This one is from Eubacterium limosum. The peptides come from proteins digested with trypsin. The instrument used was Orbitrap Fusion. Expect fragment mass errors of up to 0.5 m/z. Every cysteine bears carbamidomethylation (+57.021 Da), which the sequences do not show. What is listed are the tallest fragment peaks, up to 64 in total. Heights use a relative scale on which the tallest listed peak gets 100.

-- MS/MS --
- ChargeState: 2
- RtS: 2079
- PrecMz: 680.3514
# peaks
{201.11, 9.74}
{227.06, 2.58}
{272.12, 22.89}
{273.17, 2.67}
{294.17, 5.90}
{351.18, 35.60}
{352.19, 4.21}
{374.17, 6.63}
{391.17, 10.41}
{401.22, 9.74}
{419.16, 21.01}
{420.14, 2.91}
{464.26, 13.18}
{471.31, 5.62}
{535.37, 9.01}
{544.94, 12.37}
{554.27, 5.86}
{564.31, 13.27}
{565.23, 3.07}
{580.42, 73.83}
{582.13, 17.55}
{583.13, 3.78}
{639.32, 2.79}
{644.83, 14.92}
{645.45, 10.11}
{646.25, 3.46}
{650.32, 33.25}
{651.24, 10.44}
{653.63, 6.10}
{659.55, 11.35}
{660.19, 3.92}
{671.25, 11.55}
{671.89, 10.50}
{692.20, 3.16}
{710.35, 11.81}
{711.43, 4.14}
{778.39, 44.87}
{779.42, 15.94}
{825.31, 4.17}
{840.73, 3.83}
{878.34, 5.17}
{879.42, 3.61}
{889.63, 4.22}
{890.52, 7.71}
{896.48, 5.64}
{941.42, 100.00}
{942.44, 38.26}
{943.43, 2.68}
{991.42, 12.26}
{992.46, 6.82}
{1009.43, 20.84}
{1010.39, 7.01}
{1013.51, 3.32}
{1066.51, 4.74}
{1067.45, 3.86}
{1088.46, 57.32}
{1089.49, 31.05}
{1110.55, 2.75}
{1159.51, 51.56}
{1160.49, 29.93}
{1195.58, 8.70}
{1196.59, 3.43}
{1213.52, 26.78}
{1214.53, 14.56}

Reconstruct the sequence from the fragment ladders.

Precursor m/z = 680.3514, charge = 2+, neutral mass = 1358.688 Da.

y ions in order from the C-terminus, measured from water plus a proton (19.018):
y2 294.17: +275.15 = a gap that could be C(+57.02) + D, or F + K/Q, or K/Q + M(+15.99)
y3 351.18: +57.01 = G
y4 464.26: +113.08 = L/I
y5 535.37: +71.11 = A
y6 650.32: +114.95 = D
y7 778.39: +128.07 = K/Q
y8 941.42: +163.03 = Y
y9 1088.46: +147.04 = F
y10 1159.51: +71.05 = A
Gap between the last y ion and the whole peptide (MH+): 200.19 = a gap that could be A + E, or L/I + S, or T + V

b fragments, read from the N-terminus, starting with one proton (1.007):
b2 201.11: +200.10 = a gap that could be A + E, or L/I + S, or T + V
b3 272.12: +71.01 = A
b4 419.16: +147.04 = F
b5 582.13: +162.97 = Y
b6 710.35: +128.22 = K/Q
b7 825.31: +114.96 = D
b8 896.48: +71.17 = A
b9 1009.43: +112.95 = L/I
b10 1066.51: +57.08 = G
b11 1213.52: +147.01 = F
Last b ion to whole peptide (MH+, less water): 128.16 = K/Q

What the steps support is <200.10>AFY(K/Q)DALGF(K/Q); they leave the rest open. L stands for leucine or isoleucine, which have the same mass.

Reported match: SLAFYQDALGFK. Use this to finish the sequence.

The gap of 200.10 is SL, calculated 200.116.
Its calculated mass is 1358.687 Da, and the precursor gives 1358.688.

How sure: 0.99
Annotation: {"b2": 201.11, "b3": 272.12, "y2": 294.17, "y3": 351.18, "y3 13C": 352.19, "a4": 391.17, "b4-H2O": 401.22, "b4": 419.16, "b4 13C": 420.14, "y4": 464.26, "y8 2+": 471.31, "y5": 535.37, "y9 2+": 544.94, "a5": 554.27, "b5-H2O": 564.31, "y10 2+": 580.42, "b5": 582.13, "b5 13C": 583.13, "y6": 650.32, "y6 13C": 651.24, "prec-H2O 2+": 671.25, "b6-H2O": 692.20, "b6": 710.35, "b6 13C": 711.43, "y7": 778.39, "y7 13C": 779.42, "b7": 825.31, "b8-H2O": 878.34, "b8": 896.48, "y8": 941.42, "y8 13C": 942.44, "b9-H2O": 991.42, "b9": 1009.43, "b9 13C": 1010.39, "b10": 1066.51, "b10 13C": 1067.45, "y9": 1088.46, "y9 13C": 1089.49, "y10": 1159.51, "y10 13C": 1160.49, "b11-H2O": 1195.58, "b11": 1213.52, "b11 13C": 1214.53}